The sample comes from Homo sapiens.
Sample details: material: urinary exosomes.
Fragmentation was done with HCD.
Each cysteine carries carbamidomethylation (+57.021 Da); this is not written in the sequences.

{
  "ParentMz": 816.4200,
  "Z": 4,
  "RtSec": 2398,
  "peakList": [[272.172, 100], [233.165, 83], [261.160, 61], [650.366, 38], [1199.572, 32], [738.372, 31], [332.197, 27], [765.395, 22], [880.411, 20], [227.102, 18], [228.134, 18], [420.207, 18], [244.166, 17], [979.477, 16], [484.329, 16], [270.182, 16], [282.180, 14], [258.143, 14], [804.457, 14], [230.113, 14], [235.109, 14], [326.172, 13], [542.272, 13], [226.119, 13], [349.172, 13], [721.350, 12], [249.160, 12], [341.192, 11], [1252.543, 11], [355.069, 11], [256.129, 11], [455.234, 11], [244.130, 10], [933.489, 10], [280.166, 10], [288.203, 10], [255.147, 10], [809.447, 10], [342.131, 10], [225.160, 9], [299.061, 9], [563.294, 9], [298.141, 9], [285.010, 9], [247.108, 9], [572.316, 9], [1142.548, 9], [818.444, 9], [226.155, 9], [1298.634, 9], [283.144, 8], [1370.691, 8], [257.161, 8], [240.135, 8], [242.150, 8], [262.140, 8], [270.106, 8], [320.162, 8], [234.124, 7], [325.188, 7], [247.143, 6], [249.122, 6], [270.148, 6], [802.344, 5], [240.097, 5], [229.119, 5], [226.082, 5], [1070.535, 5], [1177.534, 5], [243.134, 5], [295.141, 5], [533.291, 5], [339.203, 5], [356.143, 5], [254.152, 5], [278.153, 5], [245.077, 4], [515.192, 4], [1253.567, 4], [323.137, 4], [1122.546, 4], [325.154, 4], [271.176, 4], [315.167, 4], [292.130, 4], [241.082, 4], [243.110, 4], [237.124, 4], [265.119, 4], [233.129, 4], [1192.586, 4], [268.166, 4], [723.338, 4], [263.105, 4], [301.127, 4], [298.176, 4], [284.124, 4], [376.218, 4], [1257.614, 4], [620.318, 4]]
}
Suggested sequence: (+43.01)-FYTSVSRPGRGEPRFIAVGYVDDTQFVR
Est. probability: 90%
Modified residues: carbamylation on the N-terminus
Molecular formula: C147H220N42O43
Calculated mass: 3261.6319 Da
Precursor mass error: +5.8 ppm
Share of listed intensity explained: 14%
Bonds covered: 7 of 27
Precursor neutral mass: 3261.651 Da
Order not fixed by the main ion series: F1-A17, T24-R28
Matched peaks:
650.37: y5
1199.57: y10
765.40: y6
880.41: y7
979.48: y8
933.49: y16-NH3^2
1142.55: y9
1298.63: y11
257.16: y2-NH3